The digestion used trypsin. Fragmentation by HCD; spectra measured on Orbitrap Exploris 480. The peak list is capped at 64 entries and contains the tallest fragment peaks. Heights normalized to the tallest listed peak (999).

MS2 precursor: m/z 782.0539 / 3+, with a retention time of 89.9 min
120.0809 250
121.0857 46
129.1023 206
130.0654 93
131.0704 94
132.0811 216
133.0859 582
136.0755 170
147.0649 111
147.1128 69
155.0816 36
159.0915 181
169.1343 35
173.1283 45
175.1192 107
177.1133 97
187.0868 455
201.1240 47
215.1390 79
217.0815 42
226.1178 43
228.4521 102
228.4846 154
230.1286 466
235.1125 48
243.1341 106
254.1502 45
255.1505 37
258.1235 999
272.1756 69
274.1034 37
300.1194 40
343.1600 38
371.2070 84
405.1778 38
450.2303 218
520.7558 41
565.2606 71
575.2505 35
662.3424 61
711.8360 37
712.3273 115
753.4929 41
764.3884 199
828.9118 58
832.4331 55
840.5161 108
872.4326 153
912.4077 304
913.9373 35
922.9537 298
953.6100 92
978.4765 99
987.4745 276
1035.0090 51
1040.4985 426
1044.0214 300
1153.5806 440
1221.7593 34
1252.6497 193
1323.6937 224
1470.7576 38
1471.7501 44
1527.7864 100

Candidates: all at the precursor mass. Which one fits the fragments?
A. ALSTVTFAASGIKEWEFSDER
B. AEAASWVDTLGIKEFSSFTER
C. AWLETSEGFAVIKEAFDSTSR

Final answer: C, AWLETSEGFAVIKEAFDSTSR.

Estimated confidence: 0.99
Matched peaks: 120.0809 -> imm(F), 121.0857 -> imm(F) M+1, 159.0915 -> imm(W), 175.1192 -> y1+, 215.1390 -> LE-CO internal, 217.0815 -> SE internal, 230.1286 -> a2+, 243.1341 -> LE internal, 258.1235 -> b2+, 274.1034 -> SEG internal, 371.2070 -> b3+, 405.1778 -> EGFA internal, 450.2303 -> y4+, 520.7558 -> y9++, 565.2606 -> y5+, 662.3424 -> y12++, 712.3273 -> y6+, 764.3884 -> y14++, 828.9118 -> y15++, 872.4326 -> y16++, 912.4077 -> y8+, 913.9373 -> y17-H2O++, 922.9537 -> y17++, 978.4765 -> y18-H2O++, 987.4745 -> y18++, 1035.0090 -> y19-H2O++, 1040.4985 -> y9+, 1044.0214 -> y19++, 1153.5806 -> y10+, 1252.6497 -> y11+, 1323.6937 -> y12+, 1470.7576 -> y13+, 1471.7501 -> y13+ M+1, 1527.7864 -> y14+